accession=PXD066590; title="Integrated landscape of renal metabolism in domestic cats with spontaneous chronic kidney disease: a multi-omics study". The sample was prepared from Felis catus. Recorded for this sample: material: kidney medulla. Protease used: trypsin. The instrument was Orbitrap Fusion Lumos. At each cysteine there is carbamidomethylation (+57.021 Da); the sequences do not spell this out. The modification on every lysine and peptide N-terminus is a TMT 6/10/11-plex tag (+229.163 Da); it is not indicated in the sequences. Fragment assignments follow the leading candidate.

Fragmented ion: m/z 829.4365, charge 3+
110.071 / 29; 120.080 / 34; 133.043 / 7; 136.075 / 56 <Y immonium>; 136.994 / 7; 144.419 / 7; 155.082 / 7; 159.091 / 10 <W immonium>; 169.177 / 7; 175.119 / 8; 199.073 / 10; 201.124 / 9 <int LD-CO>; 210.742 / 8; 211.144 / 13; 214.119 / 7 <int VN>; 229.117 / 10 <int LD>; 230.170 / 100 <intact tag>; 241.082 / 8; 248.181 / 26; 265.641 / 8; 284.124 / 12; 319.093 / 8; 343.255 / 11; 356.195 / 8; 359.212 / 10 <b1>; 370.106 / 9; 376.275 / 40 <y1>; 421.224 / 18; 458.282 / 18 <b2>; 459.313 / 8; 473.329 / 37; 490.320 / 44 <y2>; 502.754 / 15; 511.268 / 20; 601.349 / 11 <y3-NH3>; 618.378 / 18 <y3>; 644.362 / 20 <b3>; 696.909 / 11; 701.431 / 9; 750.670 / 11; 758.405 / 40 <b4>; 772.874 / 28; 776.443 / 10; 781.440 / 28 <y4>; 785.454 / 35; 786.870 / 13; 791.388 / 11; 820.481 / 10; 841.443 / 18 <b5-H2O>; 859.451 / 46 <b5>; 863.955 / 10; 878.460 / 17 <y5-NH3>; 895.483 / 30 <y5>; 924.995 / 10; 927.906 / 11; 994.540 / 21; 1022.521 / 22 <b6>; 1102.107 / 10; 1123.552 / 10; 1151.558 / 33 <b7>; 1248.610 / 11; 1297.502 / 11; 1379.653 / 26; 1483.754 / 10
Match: EVWNTYELDLVNYQNK - very strong
Error: -0.7 ppm
Bonds covered: 12 of 15
Taxon: Felis catus
Residues the ladder does not order: L8-V11